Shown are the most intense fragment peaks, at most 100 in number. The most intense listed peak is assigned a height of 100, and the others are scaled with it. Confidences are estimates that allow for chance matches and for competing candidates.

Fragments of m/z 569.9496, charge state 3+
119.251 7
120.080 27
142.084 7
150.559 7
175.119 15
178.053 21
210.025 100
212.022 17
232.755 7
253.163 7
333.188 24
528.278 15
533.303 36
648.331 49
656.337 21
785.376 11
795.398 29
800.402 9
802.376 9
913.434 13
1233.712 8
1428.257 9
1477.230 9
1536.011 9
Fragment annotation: 175.119 -> y1; 333.188 -> y3; 533.303 -> y5; 648.331 -> y6; 795.398 -> y7; 528.278 -> b4; 656.337 -> b5; 785.376 -> b6; 913.434 -> b7; 253.163 -> b2-NH3; 120.080 -> imm(F)
Match: LREEQEQFDSISAR
Estimated confidence: 0.99
Modifications: none
Molecular formula: C71H114N22O27
Theoretical neutral mass: 1706.8224 Da
Precursor mass error: +2.7 ppm
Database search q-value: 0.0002
Order taken from the database: L1-E4, S10-I11, S12-A13

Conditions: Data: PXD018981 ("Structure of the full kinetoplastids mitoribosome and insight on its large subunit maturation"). Species in the dataset: Leishmania tarentolae and Trypanosoma cruzi cruzi. Digestion protease: trypsin. These spectra were measured on Q Exactive.